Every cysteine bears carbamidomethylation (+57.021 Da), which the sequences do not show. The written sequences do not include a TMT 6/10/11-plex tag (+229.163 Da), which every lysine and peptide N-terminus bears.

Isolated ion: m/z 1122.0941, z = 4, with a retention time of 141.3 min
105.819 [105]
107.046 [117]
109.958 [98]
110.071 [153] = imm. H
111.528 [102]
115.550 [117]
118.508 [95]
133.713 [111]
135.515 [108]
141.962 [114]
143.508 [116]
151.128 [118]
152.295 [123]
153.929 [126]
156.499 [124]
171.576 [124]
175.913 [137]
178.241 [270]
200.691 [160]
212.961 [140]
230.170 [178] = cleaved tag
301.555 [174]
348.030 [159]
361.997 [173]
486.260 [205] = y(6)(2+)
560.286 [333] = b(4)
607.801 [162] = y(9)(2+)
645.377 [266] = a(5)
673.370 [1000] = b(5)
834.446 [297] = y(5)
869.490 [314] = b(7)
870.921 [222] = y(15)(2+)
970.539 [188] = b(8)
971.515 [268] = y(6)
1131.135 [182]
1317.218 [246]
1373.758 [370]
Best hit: EGGSIPVTLTFQEATGKNVMLLPVGSADDGAHSQNEK, tentative, 60%
Measured neutral mass: 4484.347 Da

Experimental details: Sample organism: Felis catus. Sample conditions: material: kidney cortex. Protein digestion was performed with trypsin. The peptides were measured on Orbitrap Fusion Lumos.